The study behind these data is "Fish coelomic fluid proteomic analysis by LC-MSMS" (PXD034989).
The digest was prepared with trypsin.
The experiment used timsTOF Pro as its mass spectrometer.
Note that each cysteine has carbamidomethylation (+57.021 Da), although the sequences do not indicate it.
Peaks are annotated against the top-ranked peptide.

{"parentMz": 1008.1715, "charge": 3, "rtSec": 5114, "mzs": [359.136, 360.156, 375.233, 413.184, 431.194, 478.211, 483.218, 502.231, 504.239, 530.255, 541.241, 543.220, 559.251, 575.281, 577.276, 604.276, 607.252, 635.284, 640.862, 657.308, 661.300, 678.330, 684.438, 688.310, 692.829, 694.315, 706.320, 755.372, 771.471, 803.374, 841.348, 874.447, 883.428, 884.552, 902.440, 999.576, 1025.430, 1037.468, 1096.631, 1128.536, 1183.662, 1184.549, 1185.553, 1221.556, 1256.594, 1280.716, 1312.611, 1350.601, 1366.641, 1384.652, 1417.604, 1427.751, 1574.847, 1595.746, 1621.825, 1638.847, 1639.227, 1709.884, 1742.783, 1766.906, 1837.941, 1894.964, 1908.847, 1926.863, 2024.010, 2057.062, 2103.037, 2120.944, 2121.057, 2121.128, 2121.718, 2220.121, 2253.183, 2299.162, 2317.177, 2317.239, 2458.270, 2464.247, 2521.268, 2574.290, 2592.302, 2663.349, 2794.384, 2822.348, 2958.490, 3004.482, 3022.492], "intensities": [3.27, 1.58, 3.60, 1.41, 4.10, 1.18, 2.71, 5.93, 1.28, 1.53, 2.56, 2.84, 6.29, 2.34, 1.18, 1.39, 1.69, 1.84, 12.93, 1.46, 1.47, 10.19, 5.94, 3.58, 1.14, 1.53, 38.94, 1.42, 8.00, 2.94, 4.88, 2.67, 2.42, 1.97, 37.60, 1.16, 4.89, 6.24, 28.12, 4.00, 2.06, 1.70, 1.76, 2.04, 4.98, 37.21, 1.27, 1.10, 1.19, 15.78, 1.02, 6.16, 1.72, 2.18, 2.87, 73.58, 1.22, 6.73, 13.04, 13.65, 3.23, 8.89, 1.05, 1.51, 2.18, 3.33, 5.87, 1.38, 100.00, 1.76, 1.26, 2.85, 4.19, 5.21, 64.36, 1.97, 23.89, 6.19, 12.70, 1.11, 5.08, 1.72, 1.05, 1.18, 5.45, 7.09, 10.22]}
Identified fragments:
y3 +TVR	375.233
y6 +PLV	684.438
y7 +S	771.471
y8 +I	884.552
y9 +D	999.576
y10 +P	1096.631
y11 +S	1183.662
y12 +P	1280.716
y12^2	640.862
y13 +M(+15.99)	1427.751
y15 +PN	1638.847
y16 +A	1709.884
y17 +G	1766.906
y18 +A	1837.941
y19 +G	1894.964
y20 +E	2024.010
y21 +P	2121.057
y22 +V	2220.121
y23 +P	2317.177
y24 +F	2464.247
y25 +G	2521.268
y26 +A	2592.302
y27 +A	2663.349
y28 +M	2794.384
b3 +EVM	360.156
b4 +A	431.194
b5 +A	502.231
b6 +G	559.251
b7 +F	706.320
b8 +P	803.374
b9 +V	902.440
b11 +PE	1128.536
b12 +G	1185.553
b13 +A	1256.594
b15 +GA	1384.652
b17 +PN	1595.746
b18 +M(+15.99)	1742.783
b20 +PS	1926.863
y15-CH4SO	1574.847
y15-NH3	1621.825
y21-CH4SO	2057.062
y21-H2O	2103.037
y23-CH4SO	2253.183
y23-H2O	2299.162
y26-H2O	2574.290
b4-H2O	413.184
b6-H2O	541.241
b7-H2O	688.310
b15-H2O	1366.641
b20-H2O	1908.847
b22-H2O	2120.944
a7	678.330
a9	874.447
p	3022.492
internal PNM(+15.99)	359.136
internal PEGAGA	483.218
internal PNM(+15.99)PS	543.220
Candidates: {"EVMAAGFPVPEGAGAPNM(+15.99)PSPDISPLVTVR": "probable"}
Chemical formula: C133H212N34O42S2; Monoisotopic mass: 3021.4940 Da; Precursor mass error: -0.4 ppm; Intensity explained: 87%; Bonds covered: 23 of 29; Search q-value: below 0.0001; Neutral mass: 3021.493 Da